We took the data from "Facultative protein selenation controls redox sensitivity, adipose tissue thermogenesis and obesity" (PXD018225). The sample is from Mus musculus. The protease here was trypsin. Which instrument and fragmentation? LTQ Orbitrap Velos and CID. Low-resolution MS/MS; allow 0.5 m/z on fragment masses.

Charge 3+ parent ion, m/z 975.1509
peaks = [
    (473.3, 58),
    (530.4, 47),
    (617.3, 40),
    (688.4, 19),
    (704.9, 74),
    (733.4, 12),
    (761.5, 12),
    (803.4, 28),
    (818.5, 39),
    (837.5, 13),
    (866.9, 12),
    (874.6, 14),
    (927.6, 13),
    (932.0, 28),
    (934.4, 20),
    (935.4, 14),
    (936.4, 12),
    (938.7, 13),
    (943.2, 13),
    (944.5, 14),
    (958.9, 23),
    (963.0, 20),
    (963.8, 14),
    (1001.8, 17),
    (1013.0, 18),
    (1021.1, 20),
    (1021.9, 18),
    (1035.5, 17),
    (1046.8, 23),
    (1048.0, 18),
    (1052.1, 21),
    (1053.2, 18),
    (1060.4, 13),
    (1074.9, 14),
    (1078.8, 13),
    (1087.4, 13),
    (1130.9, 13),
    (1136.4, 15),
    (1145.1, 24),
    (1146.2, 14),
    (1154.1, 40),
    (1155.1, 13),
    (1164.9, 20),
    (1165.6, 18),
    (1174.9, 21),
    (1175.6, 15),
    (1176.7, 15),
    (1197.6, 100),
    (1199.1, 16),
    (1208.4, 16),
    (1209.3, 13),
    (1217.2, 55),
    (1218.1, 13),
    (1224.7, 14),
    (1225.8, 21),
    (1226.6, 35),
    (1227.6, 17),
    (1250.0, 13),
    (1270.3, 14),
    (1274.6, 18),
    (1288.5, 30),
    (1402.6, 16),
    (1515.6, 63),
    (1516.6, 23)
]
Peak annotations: {"473.3": "y2", "530.4": "y3", "617.3": "y4", "688.4": "y5", "704.9": "y11^2+", "761.5": "y12^2+", "803.4": "y6", "818.5": "y13^2+", "934.4": "y7", "935.4": "y7 isotope", "1035.5": "y8", "1052.1": "b18-H2O^2+", "1060.4": "b9", "1145.1": "b20-H2O^2+", "1154.1": "b20^2+", "1197.6": "b21^2+", "1217.2": "b22-H2O^2+", "1274.6": "b23^2+ or y22-H2O^2+", "1288.5": "b11", "1402.6": "b12", "1515.6": "b13", "1516.6": "b13 isotope"}
Interpretation: C(nem)ELSSSVQTDINLPYLTMDASGPK(tmt)
Certainty: very strong
Modified residues: N-ethylmaleimide on C1 and a TMT 6/10/11-plex tag on K24
Mass error: +3.9 ppm
Explained intensity: 53%
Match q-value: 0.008
Protein match: Stress-70 protein, mitochondrial (Hspa9, P38647)
Protein's organism: Mus musculus
Measured neutral mass: 2922.431 Da
Residues the ladder does not order: C1-T9, D10-I11, P14-L16, P23-K24